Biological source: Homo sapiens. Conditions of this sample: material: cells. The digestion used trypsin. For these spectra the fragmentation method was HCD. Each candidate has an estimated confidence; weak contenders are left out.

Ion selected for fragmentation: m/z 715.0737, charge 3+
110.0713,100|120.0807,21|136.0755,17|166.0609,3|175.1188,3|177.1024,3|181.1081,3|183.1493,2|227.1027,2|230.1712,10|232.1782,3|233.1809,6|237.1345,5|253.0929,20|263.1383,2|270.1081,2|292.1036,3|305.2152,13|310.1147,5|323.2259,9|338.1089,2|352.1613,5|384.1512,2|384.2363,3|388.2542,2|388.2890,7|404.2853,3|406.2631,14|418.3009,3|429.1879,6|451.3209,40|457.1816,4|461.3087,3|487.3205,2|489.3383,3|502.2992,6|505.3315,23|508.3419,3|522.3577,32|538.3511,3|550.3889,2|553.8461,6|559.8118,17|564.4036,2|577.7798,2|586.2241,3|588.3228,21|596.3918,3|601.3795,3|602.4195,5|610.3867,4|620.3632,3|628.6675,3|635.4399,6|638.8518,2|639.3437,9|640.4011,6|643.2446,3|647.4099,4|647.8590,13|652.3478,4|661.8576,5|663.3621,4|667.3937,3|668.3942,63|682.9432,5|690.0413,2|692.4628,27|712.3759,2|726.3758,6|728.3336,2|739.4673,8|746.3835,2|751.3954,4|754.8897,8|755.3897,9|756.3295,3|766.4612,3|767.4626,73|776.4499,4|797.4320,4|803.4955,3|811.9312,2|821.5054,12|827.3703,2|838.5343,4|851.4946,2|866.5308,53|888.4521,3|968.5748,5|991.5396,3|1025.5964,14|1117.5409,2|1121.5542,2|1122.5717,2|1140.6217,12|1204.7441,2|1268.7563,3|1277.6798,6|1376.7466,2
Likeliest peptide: (tmtpro)-TVYVVHDGFEGLAK(tmtpro)
P(correct): 99%
Could also be: nothing close
PTMs: a TMTpro tag on the N-terminus and a TMTpro tag on K14
Elemental formula: C87[13C]14H157N19[15N]4O27
Calculated mass: 2142.1970 Da
Precursor mass error: +1.0 ppm
Matched intensity: 76%
Backbone bonds with an ion: 13 of 13
Protein match: ATP-dependent 6-phosphofructokinase, liver type (PFKL, P17858)
Annotation:
  110.0713 imm H
  120.0807 imm F
  136.0755 imm Y
  237.1345 internal-VH
  253.0929 internal-HD
  263.1383 internal-VY
  305.2152 whole tag
  310.1147 internal-HDG
  352.1613 internal-VHD
  406.2631 b1
  451.3209 y1
  457.1816 internal-HDGF
  487.3205 b2-H2O
  502.2992 b6++
  505.3315 b2
  522.3577 y2
  559.8118 b7++
  588.3228 b8++
  635.4399 y3
  639.3437 y9++
  640.4011 a3
  661.8576 b9++
  668.3942 b3
  692.4628 y4
  726.3758 b10++
  739.4673 a4
  754.8897 b11++
  755.3897 b11++ M+1
  767.4626 b4
  803.4955 y5-H2O
  821.5054 y5
  838.5343 a5
  866.5308 b5
  968.5748 y6
  1025.5964 y7
  1140.6217 y8
  1277.6798 y9
  1376.7466 y10